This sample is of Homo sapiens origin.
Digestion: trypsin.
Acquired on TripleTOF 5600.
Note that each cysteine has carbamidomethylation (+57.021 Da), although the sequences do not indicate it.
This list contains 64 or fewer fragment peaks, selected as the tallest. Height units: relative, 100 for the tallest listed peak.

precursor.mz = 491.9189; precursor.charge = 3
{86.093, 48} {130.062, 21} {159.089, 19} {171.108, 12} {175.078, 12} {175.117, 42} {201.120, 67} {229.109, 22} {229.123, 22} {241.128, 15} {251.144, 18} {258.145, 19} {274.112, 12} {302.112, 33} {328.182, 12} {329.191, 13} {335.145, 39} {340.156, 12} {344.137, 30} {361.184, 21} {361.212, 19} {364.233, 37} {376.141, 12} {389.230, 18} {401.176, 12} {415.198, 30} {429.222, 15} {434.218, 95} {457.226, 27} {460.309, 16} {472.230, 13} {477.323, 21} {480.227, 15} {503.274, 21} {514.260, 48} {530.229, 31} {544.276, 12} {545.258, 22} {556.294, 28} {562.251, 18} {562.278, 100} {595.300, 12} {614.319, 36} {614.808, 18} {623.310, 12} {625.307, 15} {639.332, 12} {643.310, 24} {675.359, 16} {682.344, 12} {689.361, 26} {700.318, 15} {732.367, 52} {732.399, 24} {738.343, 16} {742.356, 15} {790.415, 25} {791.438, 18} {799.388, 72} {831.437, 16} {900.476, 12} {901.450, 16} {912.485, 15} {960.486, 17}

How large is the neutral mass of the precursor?
1472.735 Da, the result of (m/z minus 1.00728) times 3.

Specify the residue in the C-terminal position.
R, arginine.

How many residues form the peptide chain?
Peptide length = 12 residues.

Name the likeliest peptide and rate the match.
LDWVEVGLQVCR (almost certain)

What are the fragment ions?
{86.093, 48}[imm(L/I)] {130.062, 21}[unknown] {159.089, 19}[imm(W)] {171.108, 12}[unknown] {175.078, 12}[unknown] {175.117, 42}[y1] {201.120, 67}[a2] {229.109, 22}[unknown] {229.123, 22}[unknown] {241.128, 15}[unknown] {251.144, 18}[unknown] {258.145, 19}[unknown] {274.112, 12}[unknown] {302.112, 33}[internal DW] {328.182, 12}[unknown] {329.191, 13}[unknown] {335.145, 39}[y2] {340.156, 12}[unknown] {344.137, 30}[unknown] {361.184, 21}[unknown] {361.212, 19}[unknown] {364.233, 37}[unknown] {376.141, 12}[unknown] {389.230, 18}[unknown] {401.176, 12}[unknown] {415.198, 30}[b3] {429.222, 15}[unknown] {434.218, 95}[y3] {457.226, 27}[unknown] {460.309, 16}[unknown] {472.230, 13}[y8-NH3++] {477.323, 21}[unknown] {480.227, 15}[unknown] {503.274, 21}[unknown] {514.260, 48}[b4] {530.229, 31}[unknown] {544.276, 12}[unknown] {545.258, 22}[y4-NH3] {556.294, 28}[unknown] {562.251, 18}[unknown] {562.278, 100}[y4] {595.300, 12}[unknown] {614.319, 36}[y10-H2O++] {614.808, 18}[y10-NH3++] {623.310, 12}[unknown] {625.307, 15}[b5-H2O] {639.332, 12}[unknown] {643.310, 24}[b5] {675.359, 16}[y5] {682.344, 12}[unknown] {689.361, 26}[unknown] {700.318, 15}[unknown] {732.367, 52}[unknown] {732.399, 24}[unknown] {738.343, 16}[unknown] {742.356, 15}[unknown] {790.415, 25}[unknown] {791.438, 18}[unknown] {799.388, 72}[b7] {831.437, 16}[y7] {900.476, 12}[unknown] {901.450, 16}[unknown] {912.485, 15}[b8] {960.486, 17}[y8]

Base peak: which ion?
The peak at m/z 562.278 belongs to y4, i.e. the last 4 residues (QVCR), charge 1+.